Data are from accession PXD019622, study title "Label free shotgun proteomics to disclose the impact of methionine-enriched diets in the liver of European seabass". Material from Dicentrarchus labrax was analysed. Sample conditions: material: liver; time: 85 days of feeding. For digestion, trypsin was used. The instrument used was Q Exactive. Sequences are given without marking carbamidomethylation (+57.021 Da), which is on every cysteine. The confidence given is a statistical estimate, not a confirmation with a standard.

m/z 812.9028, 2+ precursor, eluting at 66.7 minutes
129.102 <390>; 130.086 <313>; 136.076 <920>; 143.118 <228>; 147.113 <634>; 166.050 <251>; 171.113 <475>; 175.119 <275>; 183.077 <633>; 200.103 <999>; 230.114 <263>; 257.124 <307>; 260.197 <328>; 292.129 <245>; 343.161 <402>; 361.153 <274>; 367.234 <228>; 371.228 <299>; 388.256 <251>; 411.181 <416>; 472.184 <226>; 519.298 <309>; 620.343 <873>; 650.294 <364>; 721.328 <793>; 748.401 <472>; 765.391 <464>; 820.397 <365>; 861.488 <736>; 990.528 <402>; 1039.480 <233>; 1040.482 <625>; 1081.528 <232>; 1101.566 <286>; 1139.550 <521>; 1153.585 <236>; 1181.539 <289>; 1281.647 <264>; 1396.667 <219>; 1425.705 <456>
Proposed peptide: AQGSYQELQTMQIK (99%)
Modifications: none | Calculated mass: 1623.7927 Da | Bond coverage: 11 of 13 | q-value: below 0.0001 | Protein: Kinectin 1 (ktn1, A0A8C4E2Z8) | Protein's organism: Dicentrarchus labrax | Neutral mass: 1623.791 Da
Explained peaks:
m/z 129.10: y1-H2O
m/z 130.09: y1-NH3
m/z 136.08: imm(Y)
m/z 147.11: y1
m/z 183.08: b2-NH3
m/z 200.10: b2
m/z 230.11: internal-QT
m/z 257.12: b3
m/z 260.20: y2
m/z 292.13: internal-YQ
m/z 361.15: internal-QTM
m/z 371.23: y3-NH3
m/z 388.26: y3
m/z 519.30: y4
m/z 620.34: y5
m/z 748.40: y6
m/z 861.49: y7
m/z 990.53: y8
m/z 1101.57: y9-NH3
m/z 1281.65: y10
m/z 1425.71: y12